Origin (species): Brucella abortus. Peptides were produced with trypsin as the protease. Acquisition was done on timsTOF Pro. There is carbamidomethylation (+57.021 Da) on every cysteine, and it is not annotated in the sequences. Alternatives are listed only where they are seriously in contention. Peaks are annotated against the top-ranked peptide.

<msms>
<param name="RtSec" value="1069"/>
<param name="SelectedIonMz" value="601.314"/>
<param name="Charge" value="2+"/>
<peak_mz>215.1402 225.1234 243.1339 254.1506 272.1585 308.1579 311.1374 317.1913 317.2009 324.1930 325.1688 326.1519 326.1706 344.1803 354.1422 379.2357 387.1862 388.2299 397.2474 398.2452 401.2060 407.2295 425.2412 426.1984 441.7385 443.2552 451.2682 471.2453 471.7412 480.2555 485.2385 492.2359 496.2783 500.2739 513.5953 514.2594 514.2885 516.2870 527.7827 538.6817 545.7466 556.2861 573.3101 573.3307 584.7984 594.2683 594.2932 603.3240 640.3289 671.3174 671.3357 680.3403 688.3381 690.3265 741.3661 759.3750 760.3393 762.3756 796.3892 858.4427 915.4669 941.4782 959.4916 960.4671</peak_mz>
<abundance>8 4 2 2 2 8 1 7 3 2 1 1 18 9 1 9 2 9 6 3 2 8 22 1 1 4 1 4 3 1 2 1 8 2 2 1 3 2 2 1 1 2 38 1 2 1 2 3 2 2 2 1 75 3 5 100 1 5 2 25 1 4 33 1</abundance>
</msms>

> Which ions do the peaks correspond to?
317.1913 [y3 +AAR], 388.2299 [y4 +A], 516.2870 [y5 +Q], 573.3101 [y6 +G], 688.3381 [y7 +D], 759.3750 [y8 +A], 858.4427 [y9 +V], 959.4916 [y10 +T], 243.1339 [b2 +EL], 344.1803 [b3 +T], 514.2885 [b5 +VA], 556.2861 [y6-NH3], 671.3174 [y7-NH3], 741.3661 [y8-H2O], 941.4782 [y10-H2O], 471.2453 [y10-H2O 2+], 527.7827 [y11-H2O 2+], 225.1234 [b2-H2O], 326.1706 [b3-H2O], 425.2412 [b4-H2O], 496.2783 [b5-H2O], 796.3892 [b8-H2O], 215.1402 [a2], 254.1506 [internal-TVA-H2O], 272.1585 [internal-TVA], 387.1862 [internal-TVAD]

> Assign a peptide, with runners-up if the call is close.
1. ELTVADGQAAAR: 0.99